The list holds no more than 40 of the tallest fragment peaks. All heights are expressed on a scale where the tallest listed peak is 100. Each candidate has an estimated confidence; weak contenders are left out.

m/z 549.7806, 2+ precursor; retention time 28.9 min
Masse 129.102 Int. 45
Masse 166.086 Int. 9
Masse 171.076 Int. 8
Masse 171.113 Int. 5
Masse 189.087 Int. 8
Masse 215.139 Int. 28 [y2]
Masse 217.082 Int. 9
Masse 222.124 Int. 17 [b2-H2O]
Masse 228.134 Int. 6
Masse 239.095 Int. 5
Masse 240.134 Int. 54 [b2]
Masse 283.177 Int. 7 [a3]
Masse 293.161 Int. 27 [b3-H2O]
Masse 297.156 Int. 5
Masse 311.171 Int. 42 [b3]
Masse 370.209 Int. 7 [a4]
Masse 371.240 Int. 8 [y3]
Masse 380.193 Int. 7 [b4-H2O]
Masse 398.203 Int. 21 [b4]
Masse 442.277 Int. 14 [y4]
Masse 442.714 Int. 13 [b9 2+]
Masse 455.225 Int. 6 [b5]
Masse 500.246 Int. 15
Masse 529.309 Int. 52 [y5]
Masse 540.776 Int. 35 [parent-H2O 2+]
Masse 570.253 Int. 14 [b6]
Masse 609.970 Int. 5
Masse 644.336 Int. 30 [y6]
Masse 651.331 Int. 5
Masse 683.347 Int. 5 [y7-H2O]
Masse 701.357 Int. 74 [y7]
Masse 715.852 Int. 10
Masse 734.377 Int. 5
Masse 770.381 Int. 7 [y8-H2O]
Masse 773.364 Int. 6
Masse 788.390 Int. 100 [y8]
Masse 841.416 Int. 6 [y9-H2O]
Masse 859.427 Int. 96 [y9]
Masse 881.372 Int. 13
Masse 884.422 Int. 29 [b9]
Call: [-17.0265]-QKASGDSARPV
Reliability: 0.99
Not ruled out: none in contention
Modifications: cyclisation to pyroglutamate on the N-terminus
Chemical formula: C45H75N15O17
Calculated monoisotopic mass: 1097.5465 Da
Precursor mass error: +0.1 ppm
Share of listed intensity explained: 82%
Bonds covered: 8 of 10
From protein: Electrogenic aspartate/glutamate antiporter SLC25A13, mitochondrial (SLC25A13, Q9UJS0)
Residues: 311-321
Protein's organism: Homo sapiens
Order taken from the database: Q1-K2, P10-V11

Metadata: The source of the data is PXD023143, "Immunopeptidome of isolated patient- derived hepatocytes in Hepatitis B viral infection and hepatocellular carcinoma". The biological source of the sample is Homo sapiens. Recorded for this sample: extract: HLA-I bound peptides (immunoprecipitation). No digest: the peptides were measured without adding a protease. Note that the data were acquired on Orbitrap Fusion Lumos with HCD fragmentation.